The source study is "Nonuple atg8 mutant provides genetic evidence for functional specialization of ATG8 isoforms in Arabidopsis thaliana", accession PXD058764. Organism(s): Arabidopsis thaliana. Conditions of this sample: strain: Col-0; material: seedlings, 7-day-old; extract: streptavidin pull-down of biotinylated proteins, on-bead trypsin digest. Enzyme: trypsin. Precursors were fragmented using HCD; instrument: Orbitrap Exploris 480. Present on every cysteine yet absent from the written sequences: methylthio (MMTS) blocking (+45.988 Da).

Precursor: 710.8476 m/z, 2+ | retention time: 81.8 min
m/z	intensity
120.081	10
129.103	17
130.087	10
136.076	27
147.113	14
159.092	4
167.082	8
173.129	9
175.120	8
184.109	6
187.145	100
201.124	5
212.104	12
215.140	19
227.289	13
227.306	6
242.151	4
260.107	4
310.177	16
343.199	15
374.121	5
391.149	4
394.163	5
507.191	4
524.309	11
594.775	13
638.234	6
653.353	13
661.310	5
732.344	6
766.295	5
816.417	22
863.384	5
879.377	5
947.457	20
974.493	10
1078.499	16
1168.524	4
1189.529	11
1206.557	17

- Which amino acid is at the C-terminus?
  That is lysine (K).

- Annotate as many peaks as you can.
  129.103 (y1-H2O), 130.087 (y1-NH3), 136.076 (Imm-Y), 147.113 (y1), 187.145 (a2), 215.140 (b2), 242.151 (internal IQ), 260.107 (internal QM), 310.177 (y2), 343.199 (b3), 391.149 (internal QMM), 394.163 (internal YET), 524.309 (y4), 594.775 (y9-H2O++), 653.353 (y5), 816.417 (y6), 879.377 (b7-H2O), 947.457 (y7), 1078.499 (y8), 1189.529 (y9-NH3), 1206.557 (y9)

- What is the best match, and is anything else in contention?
  TIQMMYETIYK, probability 0.99

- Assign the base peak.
  m/z 187.145: a2, the first 2 residues (TI), charge 1+, minus CO.

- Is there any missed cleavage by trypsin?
  The peptide contains none.

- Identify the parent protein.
  Phospholipase D beta 1 (PLDBETA1, P93733), residues 864 to 874.

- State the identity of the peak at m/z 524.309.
  Peak at m/z 524.309, assigned y4: the last 4 residues (TIYK), charge 1+.